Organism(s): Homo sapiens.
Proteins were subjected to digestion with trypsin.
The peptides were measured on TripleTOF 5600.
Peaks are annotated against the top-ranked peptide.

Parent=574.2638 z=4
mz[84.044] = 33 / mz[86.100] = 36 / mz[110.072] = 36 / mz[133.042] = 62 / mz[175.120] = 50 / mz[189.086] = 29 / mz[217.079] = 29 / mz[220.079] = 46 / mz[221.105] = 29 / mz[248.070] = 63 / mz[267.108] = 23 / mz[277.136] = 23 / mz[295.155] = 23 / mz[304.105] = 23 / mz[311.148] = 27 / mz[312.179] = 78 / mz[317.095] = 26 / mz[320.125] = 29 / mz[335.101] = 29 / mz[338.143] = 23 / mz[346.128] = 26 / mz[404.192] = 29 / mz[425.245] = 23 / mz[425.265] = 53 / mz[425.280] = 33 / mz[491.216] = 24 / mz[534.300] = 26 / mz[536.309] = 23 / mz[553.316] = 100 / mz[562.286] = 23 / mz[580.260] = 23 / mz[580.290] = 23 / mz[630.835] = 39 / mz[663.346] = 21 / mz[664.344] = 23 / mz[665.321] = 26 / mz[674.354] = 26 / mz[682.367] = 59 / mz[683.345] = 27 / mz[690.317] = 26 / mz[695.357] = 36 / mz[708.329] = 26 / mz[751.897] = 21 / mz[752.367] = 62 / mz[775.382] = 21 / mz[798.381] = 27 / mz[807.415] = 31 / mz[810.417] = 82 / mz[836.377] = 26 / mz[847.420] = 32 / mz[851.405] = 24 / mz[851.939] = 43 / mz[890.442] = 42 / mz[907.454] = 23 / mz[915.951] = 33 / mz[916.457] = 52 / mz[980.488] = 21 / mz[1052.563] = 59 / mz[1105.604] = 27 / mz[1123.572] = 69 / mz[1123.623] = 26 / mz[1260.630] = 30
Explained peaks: 175.120 = y1, 312.179 = y2, 425.265 = y3, 553.316 = y4, 682.367 = y5, 810.417 = y6, 1052.563 = y8, 1123.572 = y9, 562.286 = y9(2+), 1260.630 = y10, 630.835 = y10(2+), 695.357 = y11(2+), 751.897 = y12(2+), 915.951 = y15(2+), 980.488 = y16(2+), 248.070 = b2, 335.101 = b3, 295.155 = y2-NH3, 664.344 = y5-H2O, 807.415 = y13-NH3(2+), 907.454 = y15-NH3(2+), 317.095 = b3-H2O, 133.042 = a1, 220.079 = a2, 267.108 = int. EH, 346.128 = int. SEE, 84.044 = imm. E-H2O, 110.072 = imm. H, 916.457 = y15(2+) M+1
Ranking:
1. C[Carbamidomethyl]SSEEAQLEHAELQEQLHR - very high
Modifications: carbamidomethylation on C1
Formula: C93H148N30O36S
Backbone bonds with an ion: 14 of 18
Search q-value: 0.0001
From protein: FYVE and coiled-coil domain-containing protein 1 (FYCO1, Q9BQS8)
Species: Homo sapiens
Measured neutral mass: 2293.026 Da